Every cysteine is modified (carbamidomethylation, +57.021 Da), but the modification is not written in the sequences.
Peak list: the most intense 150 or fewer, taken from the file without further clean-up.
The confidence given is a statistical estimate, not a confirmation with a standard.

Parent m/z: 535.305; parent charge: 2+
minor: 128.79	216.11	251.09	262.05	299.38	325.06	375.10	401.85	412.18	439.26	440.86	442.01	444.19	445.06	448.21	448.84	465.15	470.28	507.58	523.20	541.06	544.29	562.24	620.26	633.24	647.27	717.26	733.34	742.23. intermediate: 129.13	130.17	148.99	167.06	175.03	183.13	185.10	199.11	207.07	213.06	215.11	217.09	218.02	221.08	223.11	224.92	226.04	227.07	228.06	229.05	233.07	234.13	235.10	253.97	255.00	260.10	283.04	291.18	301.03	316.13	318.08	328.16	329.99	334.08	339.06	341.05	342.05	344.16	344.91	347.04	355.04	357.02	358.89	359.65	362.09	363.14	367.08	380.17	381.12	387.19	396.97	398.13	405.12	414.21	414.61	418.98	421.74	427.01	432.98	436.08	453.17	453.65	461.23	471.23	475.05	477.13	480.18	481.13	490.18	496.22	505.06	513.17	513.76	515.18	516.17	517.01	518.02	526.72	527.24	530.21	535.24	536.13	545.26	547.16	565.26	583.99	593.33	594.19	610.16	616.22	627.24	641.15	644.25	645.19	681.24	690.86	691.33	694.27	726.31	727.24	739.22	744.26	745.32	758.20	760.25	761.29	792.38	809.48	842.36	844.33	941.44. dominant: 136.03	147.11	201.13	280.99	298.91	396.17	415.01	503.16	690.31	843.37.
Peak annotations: y1+ (147.11) | y3+ (367.08) | y4+ (480.18) | y5+ (593.33) | y6+ (690.31) | b3+ (380.17) | b4+ (477.13) | b7+ (760.25) | b3-H2O+ (362.09) | a2+ (215.11) | a5+ (562.24) | immonium Y (136.03) | b3-H2O+ isotope (363.14)
Proposed sequence: ELHPLLGYK - almost certain, 99%
Intensity explained: 17%
Bond coverage: 6 of 8
Protein match: Beta-ketoacyl synthase (Tery_3819, Q10Y11)
Protein positions: 917-925
Protein's organism: Trichodesmium erythraeum

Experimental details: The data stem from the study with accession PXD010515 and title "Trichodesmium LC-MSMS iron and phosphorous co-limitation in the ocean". The sample originates from Trichodesmium erythraeum IMS101. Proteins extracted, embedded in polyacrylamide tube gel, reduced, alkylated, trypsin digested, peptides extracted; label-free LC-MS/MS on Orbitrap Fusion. Experimental condition: strain: IMS101. The peptides result from digestion with trypsin. Analysis was carried out on Orbitrap Fusion. Fragments were measured at unit resolution, so match them within 0.5 m/z.